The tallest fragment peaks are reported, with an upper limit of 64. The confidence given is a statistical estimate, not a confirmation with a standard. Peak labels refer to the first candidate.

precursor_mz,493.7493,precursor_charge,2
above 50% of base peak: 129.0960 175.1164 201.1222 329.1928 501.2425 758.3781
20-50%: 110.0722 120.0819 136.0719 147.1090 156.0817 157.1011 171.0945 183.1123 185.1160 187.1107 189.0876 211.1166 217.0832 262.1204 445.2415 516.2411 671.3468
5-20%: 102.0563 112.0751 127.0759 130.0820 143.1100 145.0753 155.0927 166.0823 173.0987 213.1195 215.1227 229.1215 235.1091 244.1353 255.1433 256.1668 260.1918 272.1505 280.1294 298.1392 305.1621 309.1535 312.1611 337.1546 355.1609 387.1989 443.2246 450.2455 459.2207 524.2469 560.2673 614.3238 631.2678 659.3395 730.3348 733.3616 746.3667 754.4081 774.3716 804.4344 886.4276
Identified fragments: a1 (102.06), y1 (175.12), a2 (201.12), b2 (229.12), y2-17 (255.14), b3-18 (298.14), y3 (329.19), b4-18 (355.16), y5 (501.24), y6 (614.32), y7 (671.35), y8 (758.38)
Top candidate: EVSGLGDGPR
Confidence: almost certain, 99%
Modifications: none
Molecular formula: C40H67N13O16
Explained intensity: 34%
Bonds covered: 6 of 9
Species: Solanum tuberosum
Observed mass: 985.484 Da
Residues whose order the peaks leave open: E1-V2, G6-D7, G8-P9

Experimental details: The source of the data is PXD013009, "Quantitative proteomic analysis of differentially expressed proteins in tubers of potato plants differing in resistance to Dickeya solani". The biological material was derived from Solanum tuberosum. Conditions of this sample: material: tuber tissue. The digesting enzyme was trypsin. Data were collected on Q Exactive.